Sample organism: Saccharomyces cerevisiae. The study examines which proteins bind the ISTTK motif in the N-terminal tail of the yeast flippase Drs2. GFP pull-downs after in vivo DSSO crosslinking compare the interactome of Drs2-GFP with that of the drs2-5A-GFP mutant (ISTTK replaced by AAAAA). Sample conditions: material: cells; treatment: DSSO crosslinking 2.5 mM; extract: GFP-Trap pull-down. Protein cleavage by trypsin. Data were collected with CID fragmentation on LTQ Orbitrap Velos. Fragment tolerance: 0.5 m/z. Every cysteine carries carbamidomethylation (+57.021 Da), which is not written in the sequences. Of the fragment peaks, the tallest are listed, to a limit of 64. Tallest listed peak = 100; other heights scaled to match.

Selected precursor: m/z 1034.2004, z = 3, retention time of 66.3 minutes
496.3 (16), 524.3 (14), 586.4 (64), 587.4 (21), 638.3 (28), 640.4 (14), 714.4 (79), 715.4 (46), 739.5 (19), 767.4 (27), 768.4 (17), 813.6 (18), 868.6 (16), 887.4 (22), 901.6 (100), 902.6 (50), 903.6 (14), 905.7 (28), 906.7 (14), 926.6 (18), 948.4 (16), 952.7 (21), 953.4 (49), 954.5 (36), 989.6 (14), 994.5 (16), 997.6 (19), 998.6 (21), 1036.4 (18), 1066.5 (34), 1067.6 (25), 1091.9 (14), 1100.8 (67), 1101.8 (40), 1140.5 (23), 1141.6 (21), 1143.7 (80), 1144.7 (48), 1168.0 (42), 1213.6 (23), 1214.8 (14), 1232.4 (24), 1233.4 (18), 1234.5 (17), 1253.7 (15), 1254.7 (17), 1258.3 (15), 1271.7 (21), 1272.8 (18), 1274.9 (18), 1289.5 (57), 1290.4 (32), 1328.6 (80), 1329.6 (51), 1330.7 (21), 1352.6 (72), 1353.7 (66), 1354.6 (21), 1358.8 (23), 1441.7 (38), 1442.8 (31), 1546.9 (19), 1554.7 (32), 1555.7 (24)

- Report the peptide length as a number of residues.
  A total of 28 residues.

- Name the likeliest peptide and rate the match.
  (-17.03)-QQFHNEGEIFDILSTSKLEPSTIASVVK, 0.99

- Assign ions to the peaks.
  901.6	y9
1143.7	y11
1271.7	y12
1358.8	y13
1546.9	y15
887.4	y17²⁺
1168.0	y22²⁺
1232.4	y23²⁺
1289.5	y24²⁺
905.7	y25³⁺
524.3	b4
638.3	b5
767.4	b6
953.4	b8
1066.5	b9
1213.6	b10
1328.6	b11
1441.7	b12
1554.7	b13
1036.4	b18²⁺
1100.8	b19²⁺
952.7	b26³⁺
1253.7	y12-H2O
496.3	a4
768.4	b6+i
902.6	y9+i
954.5	b8+i
1067.6	b9+i
1144.7	y11+i
1214.8	b10+i
1272.8	y12+i
1329.6	b11+i
1442.8	b12+i
1555.7	b13+i

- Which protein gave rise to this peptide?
  Rho-GTPase-activating protein RGD2 (RGD2, P43556), residues 535 to 562.

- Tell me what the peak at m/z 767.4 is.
  At m/z 767.4: b6, corresponding to the first 6 residues (QQFHNE), charge 1+.

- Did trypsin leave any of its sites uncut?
  1 skipped, after K17.

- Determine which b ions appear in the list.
  b4, b5, b6, b8, b9, b10, b11, b12, b13, b18, b19 and b26.